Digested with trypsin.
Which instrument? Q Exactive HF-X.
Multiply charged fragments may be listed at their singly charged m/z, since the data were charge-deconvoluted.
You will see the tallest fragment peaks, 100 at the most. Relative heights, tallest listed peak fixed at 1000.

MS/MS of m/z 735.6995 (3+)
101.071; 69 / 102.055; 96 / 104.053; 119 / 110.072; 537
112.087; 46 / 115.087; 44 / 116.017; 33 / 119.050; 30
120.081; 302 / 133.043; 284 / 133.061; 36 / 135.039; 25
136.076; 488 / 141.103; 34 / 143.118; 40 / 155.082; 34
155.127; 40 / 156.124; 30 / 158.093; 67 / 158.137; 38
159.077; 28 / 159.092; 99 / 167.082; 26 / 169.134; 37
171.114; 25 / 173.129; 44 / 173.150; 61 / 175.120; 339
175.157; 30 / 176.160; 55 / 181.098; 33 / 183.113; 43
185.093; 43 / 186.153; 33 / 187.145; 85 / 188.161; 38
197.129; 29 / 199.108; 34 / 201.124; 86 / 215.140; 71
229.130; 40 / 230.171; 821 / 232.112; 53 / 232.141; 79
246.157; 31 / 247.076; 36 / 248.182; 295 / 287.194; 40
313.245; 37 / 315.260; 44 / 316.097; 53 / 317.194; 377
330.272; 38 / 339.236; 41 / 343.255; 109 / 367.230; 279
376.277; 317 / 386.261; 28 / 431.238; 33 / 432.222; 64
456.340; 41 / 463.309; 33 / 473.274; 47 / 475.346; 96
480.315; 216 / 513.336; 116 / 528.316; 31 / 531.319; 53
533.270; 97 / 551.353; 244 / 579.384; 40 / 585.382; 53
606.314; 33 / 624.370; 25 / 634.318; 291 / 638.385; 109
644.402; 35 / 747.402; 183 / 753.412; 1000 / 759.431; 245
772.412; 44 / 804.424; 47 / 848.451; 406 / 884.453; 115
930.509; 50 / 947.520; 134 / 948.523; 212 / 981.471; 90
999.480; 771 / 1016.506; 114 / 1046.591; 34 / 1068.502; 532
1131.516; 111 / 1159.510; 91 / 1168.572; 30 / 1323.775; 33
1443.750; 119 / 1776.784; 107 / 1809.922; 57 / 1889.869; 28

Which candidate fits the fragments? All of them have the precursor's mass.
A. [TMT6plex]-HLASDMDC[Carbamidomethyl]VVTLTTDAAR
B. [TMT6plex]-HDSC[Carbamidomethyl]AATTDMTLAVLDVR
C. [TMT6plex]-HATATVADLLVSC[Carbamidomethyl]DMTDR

The peptide is [TMT6plex]-HLASDMDC[Carbamidomethyl]VVTLTTDAAR (A).

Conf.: confident, 99%
Peaks accounted for: imm M = 104.053, imm H = 110.072, imm R-NH3 = 112.087, imm C(cam) = 133.043, y1-NH3 = 158.093, internal AS = 159.077, internal VT-CO = 173.129, y1 = 175.120, internal VT-H2O = 183.113, internal TL-CO = 187.145, internal TL-H2O = 197.129, internal VT = 201.124, internal TL = 215.140, y2-NH3 = 229.130, whole tag = 230.171, y2 = 246.157, internal DM = 247.076, y3 = 317.194, a1 = 339.236, b1 = 367.230, y4 = 432.222, b2 = 480.315, y5 = 533.270, b3 = 551.353, y6 = 634.318, b4 = 638.385, y7 = 747.402, b5 = 753.412, y8 = 848.451, b6 = 884.453, y9 = 947.520, b7-H2O = 981.471, b7 = 999.480, y10 = 1046.591, a8 = 1131.516, b8 = 1159.510